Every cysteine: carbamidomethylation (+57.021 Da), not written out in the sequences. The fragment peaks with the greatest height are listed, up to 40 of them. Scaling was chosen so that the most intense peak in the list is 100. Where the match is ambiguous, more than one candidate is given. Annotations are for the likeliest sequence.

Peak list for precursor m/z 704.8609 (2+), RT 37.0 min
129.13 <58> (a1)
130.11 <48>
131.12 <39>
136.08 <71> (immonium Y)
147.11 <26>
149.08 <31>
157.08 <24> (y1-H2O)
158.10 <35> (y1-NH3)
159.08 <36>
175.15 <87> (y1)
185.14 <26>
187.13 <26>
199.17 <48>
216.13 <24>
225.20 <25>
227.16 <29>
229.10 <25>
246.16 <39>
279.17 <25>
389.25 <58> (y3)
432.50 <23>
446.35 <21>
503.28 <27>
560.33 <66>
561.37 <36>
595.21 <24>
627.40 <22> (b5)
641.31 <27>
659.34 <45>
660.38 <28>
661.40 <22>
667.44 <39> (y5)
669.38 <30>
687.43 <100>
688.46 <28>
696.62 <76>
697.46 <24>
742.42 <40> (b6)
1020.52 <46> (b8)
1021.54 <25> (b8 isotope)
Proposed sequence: RLIEDDYDTIR 99%
Chemical formula: C60H97N17O22
Theoretical neutral mass: 1407.6994 Da
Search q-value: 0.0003
Source protein: Uncharacterized protein (Tb11.02.3180, Q385L8)
Protein positions: 637-647
Residues the ladder does not order: R1-D5, Y7-D8, T9-I10

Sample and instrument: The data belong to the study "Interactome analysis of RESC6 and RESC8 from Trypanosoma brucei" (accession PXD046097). Taxonomy: Trypanosoma brucei. The sample: strain: procyclic form 29-13; material: mitochondrial extract; extract: streptavidin pulldown of biotinylated proteins; genotype: RESC6-TurboID, RESC14 RNAi. Enzyme: trypsin. The fragmentation method was HCD, and the measurements were made on Orbitrap Fusion Lumos. Fragments were measured at unit resolution, so match them within 0.5 m/z.